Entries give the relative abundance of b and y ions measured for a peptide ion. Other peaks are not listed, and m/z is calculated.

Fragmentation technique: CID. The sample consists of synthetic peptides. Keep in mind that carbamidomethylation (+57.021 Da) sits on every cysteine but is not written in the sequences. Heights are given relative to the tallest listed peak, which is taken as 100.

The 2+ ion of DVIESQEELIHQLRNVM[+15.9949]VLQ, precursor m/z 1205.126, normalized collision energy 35
```text
(1953.022 2) [y16]
(1903.987 7) [b16]
(1865.990 1) [y15]
(1804.919 3) [b15]
(1737.932 3) [y14]
(1690.876 7) [b14]
(1608.889 6) [y13]
(1534.775 16) [b13]
(1479.846 9) [y12]
(1421.691 18) [b12]
(1366.762 15) [y11]
(1293.632 22) [b11]
(1253.678 49) [y10]
(1156.573 17) [b10]
(1147.612 19) [y19(2+)]
(1132.091 84) [b19(2+)]
(1116.619 21) [y9]
(1098.078 3) [y18(2+)]
(1075.549 100) [b18(2+)]
(1043.489 62) [b9]
(1041.536 6) [y17(2+)]
(1026.015 54) [b17(2+)]
(988.561 15) [y8]
(977.015 7) [y16(2+)]
(952.497 34) [b16(2+)]
(933.499 2) [y15(2+)]
(930.405 13) [b8]
(902.963 12) [b15(2+)]
(875.477 13) [y7]
(869.469 1) [y14(2+)]
(845.942 4) [b14(2+)]
(804.948 1) [y13(2+)]
(801.362 5) [b7]
(740.427 1) [y12(2+)]
(719.376 1) [y6]
(711.349 1) [b12(2+)]
(672.320 1) [b6]
(647.320 1) [b11(2+)]
(627.343 1) [y10(2+)]
(605.333 1) [y5]
(544.261 1) [b5]
(506.264 2) [y4]
(457.229 2) [b4]
(359.229 1) [y3]
```

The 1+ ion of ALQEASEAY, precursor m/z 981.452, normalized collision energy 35
```text
(910.415 1) [y8]
(800.378 100) [b8]
(797.331 4) [y7]
(729.341 35) [b7]
(669.273 4) [y6]
(600.299 6) [b6]
(540.230 1) [y5]
(513.267 13) [b5]
(469.193 1) [y4]
(442.230 3) [b4]
(382.161 1) [y3]
(313.187 1) [b3]
```

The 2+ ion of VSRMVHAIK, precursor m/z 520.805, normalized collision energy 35
```text
(941.535 1) [y8]
(894.498 40) [b8]
(854.503 1) [y7]
(781.414 30) [b7]
(710.377 19) [b6]
(698.402 4) [y6]
(573.318 8) [b5]
(567.361 3) [y5]
(474.249 4) [b4]
(471.271 8) [y8(2+)]
(468.293 7) [y4]
(447.753 65) [b8(2+)]
(391.211 100) [b7(2+)]
(355.692 18) [b6(2+)]
(343.209 3) [b3]
(331.234 10) [y3]
(287.163 1) [b5(2+)]
(284.184 1) [y5(2+)]
(260.197 8) [y2]
(187.108 1) [b2]
(147.113 1) [y1]
```

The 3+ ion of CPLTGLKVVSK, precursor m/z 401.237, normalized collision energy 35
```text
(869.491 1) [b8]
(831.530 3) [y8]
(770.423 3) [b7]
(730.482 3) [y7]
(673.461 3) [y6]
(642.328 8) [b6]
(560.377 9) [y5]
(529.244 14) [b5]
(528.299 12) [b10(2+)]
(521.337 100) [y10(2+)]
(484.784 9) [b9(2+)]
(472.811 100) [y9(2+)]
(472.222 4) [b4]
(435.249 5) [b8(2+)]
(432.282 22) [y4]
(416.269 45) [y8(2+)]
(385.715 9) [b7(2+)]
(371.175 10) [b3]
(365.745 44) [y7(2+)]
(337.234 15) [y6(2+)]
(333.213 15) [y3]
(280.692 7) [y5(2+)]
(258.091 5) [b2]
(234.145 9) [y2]
(216.644 8) [y4(2+)]
(167.110 3) [y3(2+)]
(147.113 9) [y1]
```

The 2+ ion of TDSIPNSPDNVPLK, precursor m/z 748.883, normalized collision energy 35
```text
(1350.654 2) [b13]
(1280.684 1) [y12]
(1237.570 1) [b12]
(1193.652 1) [y11]
(1140.517 17) [b11]
(1080.568 100) [y10]
(1041.448 1) [b10]
(983.516 3) [y9]
(927.405 1) [b9]
(869.473 6) [y8]
(812.378 1) [b8]
(782.441 12) [y7]
(715.326 3) [b7]
(698.359 1) [y13(2+)]
(685.388 1) [y6]
(640.846 2) [y12(2+)]
(628.294 1) [b6]
(597.330 5) [y11(2+)]
(570.361 2) [y5]
(540.788 49) [y10(2+)]
(514.251 1) [b5]
(492.261 1) [y9(2+)]
(456.318 2) [y4]
(435.240 1) [y8(2+)]
(417.198 9) [b4]
(391.724 1) [y7(2+)]
(357.250 14) [y3]
(304.114 5) [b3]
(260.197 1) [y2]
(217.082 1) [b2]
```

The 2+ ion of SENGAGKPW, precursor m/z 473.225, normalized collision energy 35
```text
(858.410 1) [y8]
(741.353 7) [b8]
(729.368 100) [y7]
(644.300 33) [b7]
(615.325 45) [y6]
(558.303 25) [y5]
(516.205 2) [b6]
(487.266 73) [y4]
(459.183 24) [b5]
(430.245 10) [y3]
(388.146 12) [b4]
(371.180 5) [b8(2+)]
(365.188 44) [y7(2+)]
(331.125 8) [b3]
(308.166 1) [y6(2+)]
(302.150 62) [y2]
(244.137 1) [y4(2+)]
(217.082 52) [b2]
(205.097 10) [y1]
```

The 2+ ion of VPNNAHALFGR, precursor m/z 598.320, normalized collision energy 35
```text
(1096.565 1) [y10]
(1021.521 2) [b10]
(999.512 8) [y9]
(964.500 3) [b9]
(885.469 8) [y8]
(817.432 4) [b8]
(771.426 9) [y7]
(704.347 4) [b7]
(700.389 18) [y6]
(633.310 4) [b6]
(563.330 12) [y5]
(548.786 100) [y10(2+)]
(511.264 1) [b10(2+)]
(500.260 20) [y9(2+)]
(496.251 4) [b5]
(492.293 10) [y4]
(443.238 3) [y8(2+)]
(425.214 2) [b4]
(409.219 1) [b8(2+)]
(386.217 1) [y7(2+)]
(379.209 7) [y3]
(350.698 2) [y6(2+)]
(317.159 1) [b6(2+)]
(311.171 1) [b3]
(282.169 1) [y5(2+)]
(232.140 2) [y2]
(197.128 1) [b2]
(175.119 1) [y1]
```

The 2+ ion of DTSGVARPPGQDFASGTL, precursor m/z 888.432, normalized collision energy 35
```text
(895.416 1) [y9]
(881.448 1) [b9]
(838.394 6) [y8]
(830.918 43) [y17(2+)]
(822.884 79) [b17(2+)]
(784.395 4) [b8]
(780.394 10) [y16(2+)]
(772.360 15) [b16(2+)]
(743.850 12) [b15(2+)]
(736.878 6) [y15(2+)]
(710.336 3) [y7]
(708.367 5) [y14(2+)]
(700.334 9) [b14(2+)]
(687.342 100) [b7]
(623.315 2) [y12(2+)]
(595.309 2) [y6]
(591.281 1) [b12(2+)]
(531.241 6) [b6]
(460.204 4) [b5]
(448.240 1) [y5]
(441.227 1) [b9(2+)]
(377.203 2) [y4]
(361.135 1) [b4]
(304.114 1) [b3]
(290.171 1) [y3]
```

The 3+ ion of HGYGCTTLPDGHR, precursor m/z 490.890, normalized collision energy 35
```text
(1159.484 1) [b11]
(1113.511 1) [y10]
(1102.462 1) [b10]
(896.458 1) [y8]
(890.383 14) [b8]
(795.411 2) [y7]
(777.298 19) [b7]
(694.363 8) [y6]
(676.251 4) [b6]
(667.301 4) [y12(2+)]
(648.775 1) [b12(2+)]
(638.791 1) [y11(2+)]
(581.279 100) [y5]
(575.203 3) [b5]
(557.259 1) [y10(2+)]
(551.735 1) [b10(2+)]
(494.221 1) [b9(2+)]
(484.226 15) [y4]
(448.733 1) [y8(2+)]
(445.695 3) [b8(2+)]
(398.209 1) [y7(2+)]
(389.153 4) [b7(2+)]
(369.199 7) [y3]
(358.151 3) [b3]
(347.685 7) [y6(2+)]
(338.629 1) [b6(2+)]
(312.178 1) [y2]
(291.143 31) [y5(2+)]
(288.105 1) [b5(2+)]
(208.090 1) [b4(2+)]
(195.088 1) [b2]
(185.103 1) [y3(2+)]
(175.119 2) [y1]
(156.593 1) [y2(2+)]
```